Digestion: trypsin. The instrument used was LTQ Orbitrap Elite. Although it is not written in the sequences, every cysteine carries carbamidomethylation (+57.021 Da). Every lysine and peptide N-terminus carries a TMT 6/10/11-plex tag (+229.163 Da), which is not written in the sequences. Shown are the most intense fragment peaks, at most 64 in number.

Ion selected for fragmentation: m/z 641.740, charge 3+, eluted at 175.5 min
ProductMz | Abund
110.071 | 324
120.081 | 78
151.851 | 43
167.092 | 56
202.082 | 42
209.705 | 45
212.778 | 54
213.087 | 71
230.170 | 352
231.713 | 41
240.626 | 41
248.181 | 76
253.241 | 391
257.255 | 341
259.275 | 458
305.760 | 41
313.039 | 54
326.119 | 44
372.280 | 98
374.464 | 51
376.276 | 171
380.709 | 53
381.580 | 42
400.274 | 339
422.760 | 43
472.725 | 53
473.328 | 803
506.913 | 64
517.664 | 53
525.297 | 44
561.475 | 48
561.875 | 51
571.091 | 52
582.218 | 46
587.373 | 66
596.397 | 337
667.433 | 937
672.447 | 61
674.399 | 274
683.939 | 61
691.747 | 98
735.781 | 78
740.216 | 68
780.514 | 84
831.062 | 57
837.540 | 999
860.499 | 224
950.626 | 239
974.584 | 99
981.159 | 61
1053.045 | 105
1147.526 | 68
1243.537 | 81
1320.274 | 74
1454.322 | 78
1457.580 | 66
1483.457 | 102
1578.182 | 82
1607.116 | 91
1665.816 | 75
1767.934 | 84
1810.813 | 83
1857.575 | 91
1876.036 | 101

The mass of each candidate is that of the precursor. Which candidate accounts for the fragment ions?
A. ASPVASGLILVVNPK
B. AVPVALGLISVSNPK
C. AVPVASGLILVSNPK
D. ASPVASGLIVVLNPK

Answer: B
b and y ion matches: 3 for A, 11 for B, 7 for C and 3 for D.

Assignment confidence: very high
Peak assignments:
376.28 → y1 +K
473.33 → y2 +P
587.37 → y3 +N
674.40 → y4 +S
860.50 → y6 +SV
400.27 → b2 +AV
596.40 → b4 +PV
667.43 → b5 +A
780.51 → b6 +L
837.54 → b7 +G
950.63 → b8 +L
372.28 → a2
202.08 → int. SN
230.17 → intact tag